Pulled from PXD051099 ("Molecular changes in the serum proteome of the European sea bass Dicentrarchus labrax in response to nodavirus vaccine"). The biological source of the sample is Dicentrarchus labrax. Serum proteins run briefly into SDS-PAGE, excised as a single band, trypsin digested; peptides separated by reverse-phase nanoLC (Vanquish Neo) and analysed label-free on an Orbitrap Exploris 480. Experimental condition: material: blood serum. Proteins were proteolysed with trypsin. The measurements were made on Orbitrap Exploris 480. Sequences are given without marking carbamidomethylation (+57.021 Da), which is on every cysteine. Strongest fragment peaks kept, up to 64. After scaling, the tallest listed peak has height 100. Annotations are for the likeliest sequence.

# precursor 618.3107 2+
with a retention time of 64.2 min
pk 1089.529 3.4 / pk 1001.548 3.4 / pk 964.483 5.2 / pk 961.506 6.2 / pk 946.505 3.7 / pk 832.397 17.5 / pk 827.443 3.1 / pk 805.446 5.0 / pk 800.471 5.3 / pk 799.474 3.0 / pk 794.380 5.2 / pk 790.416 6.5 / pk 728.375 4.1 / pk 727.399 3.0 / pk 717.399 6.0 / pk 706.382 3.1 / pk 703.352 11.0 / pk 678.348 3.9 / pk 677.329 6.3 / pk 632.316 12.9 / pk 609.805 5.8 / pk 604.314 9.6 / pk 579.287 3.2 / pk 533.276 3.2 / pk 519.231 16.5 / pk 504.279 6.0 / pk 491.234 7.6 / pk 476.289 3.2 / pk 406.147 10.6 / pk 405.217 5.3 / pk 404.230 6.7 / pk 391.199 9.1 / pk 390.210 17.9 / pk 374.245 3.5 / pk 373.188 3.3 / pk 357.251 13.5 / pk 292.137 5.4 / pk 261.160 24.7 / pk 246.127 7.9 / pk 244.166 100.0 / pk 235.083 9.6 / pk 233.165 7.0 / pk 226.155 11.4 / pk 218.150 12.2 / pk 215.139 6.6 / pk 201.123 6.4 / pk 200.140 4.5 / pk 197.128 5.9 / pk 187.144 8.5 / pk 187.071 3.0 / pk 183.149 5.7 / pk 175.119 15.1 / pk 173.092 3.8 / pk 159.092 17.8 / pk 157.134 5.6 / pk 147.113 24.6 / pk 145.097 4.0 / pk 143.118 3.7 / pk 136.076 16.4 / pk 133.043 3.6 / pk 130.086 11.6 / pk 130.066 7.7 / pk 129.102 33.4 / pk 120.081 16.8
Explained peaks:
y1 +K	147.113
y2 +A	218.150
y3 +W	404.230
y4 +E	533.276
y5 +A	604.314
y6 +L	717.399
y9 +GNL	1001.548
b2 +HN[Ammonia-loss]	235.083
b4 +GN	406.147
b5 +L	519.231
b6 +L	632.316
b7 +A	703.352
b8 +E	832.397
y1-H2O	129.102
y1-NH3	130.086
y2-H2O	200.140
y2-NH3	201.123
a5	491.234
parent-NH3^2+	609.805
immonium W	159.092
Match: HN[Ammonia-loss]GNLLAEWAK - 0.70